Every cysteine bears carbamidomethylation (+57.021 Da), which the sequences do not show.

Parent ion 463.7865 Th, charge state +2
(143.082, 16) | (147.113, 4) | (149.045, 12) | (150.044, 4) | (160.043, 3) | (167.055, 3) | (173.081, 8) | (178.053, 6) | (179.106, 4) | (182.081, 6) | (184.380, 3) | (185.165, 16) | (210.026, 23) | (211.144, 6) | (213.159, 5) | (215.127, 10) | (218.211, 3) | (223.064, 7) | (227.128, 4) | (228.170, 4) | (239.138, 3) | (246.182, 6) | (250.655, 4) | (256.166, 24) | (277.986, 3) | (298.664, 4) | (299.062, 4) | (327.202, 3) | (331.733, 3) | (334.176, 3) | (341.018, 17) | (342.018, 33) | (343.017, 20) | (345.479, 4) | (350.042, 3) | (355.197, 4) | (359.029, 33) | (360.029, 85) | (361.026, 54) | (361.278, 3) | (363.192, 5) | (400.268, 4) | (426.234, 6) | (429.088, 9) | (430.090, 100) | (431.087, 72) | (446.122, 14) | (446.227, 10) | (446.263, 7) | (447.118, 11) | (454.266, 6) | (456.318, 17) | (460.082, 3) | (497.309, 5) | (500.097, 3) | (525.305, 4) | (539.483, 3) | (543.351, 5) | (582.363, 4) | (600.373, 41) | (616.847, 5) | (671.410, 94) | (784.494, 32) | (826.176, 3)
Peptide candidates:
- [Carbamyl]-VIAGSPLVK, probability 0.85
Chemical formula: C42H75N11O12
Theoretical neutral mass: 925.5597 Da
Precursor mass error: -1.3 ppm
Explained intensity: 27%
Cleavages seen: 7 of 8
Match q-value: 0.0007
Order taken from the database: P6-L7
Explained peaks: y1 (147.113); y2 (246.182); y4 (456.318); y5 (543.351); y6 (600.373); y7 (671.410); y8 (784.494); b1 (143.082); b2 (256.166); b3 (327.202); y6-18 (582.363); a2 (228.170); GSPL internal (355.197)

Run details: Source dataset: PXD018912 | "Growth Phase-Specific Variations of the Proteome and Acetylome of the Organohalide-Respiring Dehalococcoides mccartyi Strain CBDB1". The sample comes from Dehalococcoides mccartyi CBDB1. Experimental condition: strain: CBDB1; material: cells; medium: carbonate-buffered synthetic medium with acetate, hydrogen and 1,2,3-trichlorobenzene. Cleaved with trypsin.